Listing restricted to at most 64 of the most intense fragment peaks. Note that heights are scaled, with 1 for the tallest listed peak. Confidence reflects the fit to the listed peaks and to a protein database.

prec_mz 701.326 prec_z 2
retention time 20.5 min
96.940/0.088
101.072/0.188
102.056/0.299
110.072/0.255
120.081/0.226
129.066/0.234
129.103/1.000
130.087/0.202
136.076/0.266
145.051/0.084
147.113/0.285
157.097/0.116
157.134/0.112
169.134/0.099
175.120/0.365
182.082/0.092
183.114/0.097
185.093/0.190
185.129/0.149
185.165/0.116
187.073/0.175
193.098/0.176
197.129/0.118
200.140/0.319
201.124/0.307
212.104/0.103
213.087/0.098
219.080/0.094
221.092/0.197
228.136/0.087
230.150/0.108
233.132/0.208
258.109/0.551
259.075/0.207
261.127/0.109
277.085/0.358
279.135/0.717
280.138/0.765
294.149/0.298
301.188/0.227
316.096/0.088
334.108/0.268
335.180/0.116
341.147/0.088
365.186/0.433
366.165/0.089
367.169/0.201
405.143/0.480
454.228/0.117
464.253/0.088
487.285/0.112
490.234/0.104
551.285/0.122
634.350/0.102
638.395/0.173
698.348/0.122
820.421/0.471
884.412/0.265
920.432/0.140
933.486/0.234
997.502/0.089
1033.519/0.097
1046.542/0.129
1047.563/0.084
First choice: AGEM[+15.9949]IGEFSVAM[+15.9949]K 0.99
Calculated mass: 1400.6316 Da
Explained intensity: 46%
Bond coverage: 10 of 12
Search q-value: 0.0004
From protein: Putative Mercuric reductase (NITMOv2_1011, A0A0K2G917)
Protein's organism: Nitrospira moscoviensis
Precursor neutral mass: 1400.637 Da
Stretches of unproven order: A1-G2, G6-E7
Assignments: 147.113 = y1 | 294.149 = y2 | 365.186 = y3 | 464.253 = y4 | 551.285 = y5 | 698.348 = y6 | 884.412 = y8 | 997.502 = y9 | 129.066 = b2 | 258.109 = b3 | 405.143 = b4 | 129.103 = y1-H2O | 130.087 = y1-NH3 | 230.150 = y2-CH4SO | 301.188 = y3-CH4SO | 487.285 = y5-CH4SO | 820.421 = y8-CH4SO | 341.147 = b4-CH4SO | 454.228 = b5-CH4SO | 101.072 = a2 | 316.096 = internal-GEM[+15.9949]-H2O | 334.108 = internal-GEM[+15.9949] | 102.056 = imm. E | 120.081 = imm. F

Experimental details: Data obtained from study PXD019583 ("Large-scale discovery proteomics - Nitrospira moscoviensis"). The origin of the sample is Nitrospira moscoviensis. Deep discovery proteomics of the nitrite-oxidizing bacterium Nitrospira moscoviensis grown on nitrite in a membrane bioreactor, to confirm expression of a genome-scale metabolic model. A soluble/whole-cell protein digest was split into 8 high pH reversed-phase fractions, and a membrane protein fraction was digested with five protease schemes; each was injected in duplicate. The enzyme used for digestion was trypsin. MS instrument: Q Exactive.